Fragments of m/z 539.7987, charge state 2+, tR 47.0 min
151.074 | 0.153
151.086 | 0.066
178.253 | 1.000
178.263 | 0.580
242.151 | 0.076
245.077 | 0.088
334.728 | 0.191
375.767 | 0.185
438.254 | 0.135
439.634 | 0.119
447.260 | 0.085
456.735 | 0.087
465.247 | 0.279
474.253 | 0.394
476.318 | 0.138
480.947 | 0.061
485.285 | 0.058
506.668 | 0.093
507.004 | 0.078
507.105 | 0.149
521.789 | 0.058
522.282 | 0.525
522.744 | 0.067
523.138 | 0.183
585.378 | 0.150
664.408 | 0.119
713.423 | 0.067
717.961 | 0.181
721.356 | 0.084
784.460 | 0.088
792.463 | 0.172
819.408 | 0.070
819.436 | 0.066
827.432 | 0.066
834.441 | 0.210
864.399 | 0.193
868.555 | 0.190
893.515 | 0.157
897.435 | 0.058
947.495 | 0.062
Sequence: GQTQYKLQL - almost certain
Molecular formula: C48H79N13O15; Calculated monoisotopic mass: 1077.5819 Da; Precursor error: +0.9 ppm; Matched intensity: 23%; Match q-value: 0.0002; Protein match: Trafficking protein particle complex subunit 8 (TRAPPC8, Q9Y2L5); Residues: 1372-1380
Labelled peaks:
664.408	y5
792.463	y6
893.515	y7
447.260	y7++
819.436	b7
947.495	b8
474.253	b8++
242.151	y2-H2O
438.254	y7-H2O++
465.247	b8-H2O++

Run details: Species of origin: Homo sapiens. Experimental condition: material: brain tumor tissue; clinical group: medulloblastoma; extract: HLA class I immunoprecipitation (W6/32). No digest: the peptides were measured without adding a protease. Spectra were recorded on Orbitrap Fusion Lumos using CID fragmentation.